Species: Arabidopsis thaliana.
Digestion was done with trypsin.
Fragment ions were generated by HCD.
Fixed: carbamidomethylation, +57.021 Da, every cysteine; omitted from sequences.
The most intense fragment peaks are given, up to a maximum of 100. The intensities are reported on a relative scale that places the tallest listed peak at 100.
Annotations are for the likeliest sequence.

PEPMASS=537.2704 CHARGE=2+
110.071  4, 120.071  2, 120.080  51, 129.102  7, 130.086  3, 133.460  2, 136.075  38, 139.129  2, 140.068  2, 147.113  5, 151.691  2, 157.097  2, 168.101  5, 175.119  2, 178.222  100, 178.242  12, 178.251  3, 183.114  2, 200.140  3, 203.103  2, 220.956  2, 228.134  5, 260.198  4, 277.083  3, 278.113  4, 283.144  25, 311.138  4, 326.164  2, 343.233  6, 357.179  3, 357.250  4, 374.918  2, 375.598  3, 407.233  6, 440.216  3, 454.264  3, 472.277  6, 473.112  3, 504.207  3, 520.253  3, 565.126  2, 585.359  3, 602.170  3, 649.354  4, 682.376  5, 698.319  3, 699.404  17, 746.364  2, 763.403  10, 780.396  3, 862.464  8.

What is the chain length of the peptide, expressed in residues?
A total of 8 residues.

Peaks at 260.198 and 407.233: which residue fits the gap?
Between the peaks lies a gap of 147.035, matching methionine (M) with oxidation, for which the residue mass is 147.035.

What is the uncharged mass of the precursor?
1072.526 Da, i.e. (m/z − 1.00728) × 2.

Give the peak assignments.
147.113 y1 +K, 260.198 y2 +L, 407.233 y3 +M(ox), 649.354 y5 +IE, 763.403 y6 +N, 311.138 b2 +FY, 129.102 y1-H2O, 130.086 y1-NH3, 343.233 y3-CH4SO, 472.277 y4-CH4SO, 585.359 y5-CH4SO, 699.404 y6-CH4SO, 862.464 y7-CH4SO, 520.253 b4-H2O, 283.144 a2, 357.179 internal NIE, 120.080 imm(F), 136.075 imm(Y)

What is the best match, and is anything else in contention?
FYNIEM(ox)LK (prob. 0.99)

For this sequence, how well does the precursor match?
Using the theoretical m/z of 537.2704, one obtains an error of -0.1 ppm.

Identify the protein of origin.
SNS1 (AXX17_At1g26830, A0A178W650), residues 99 to 106; it is shared, with other genes numbering 1.

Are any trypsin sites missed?
Count: 0.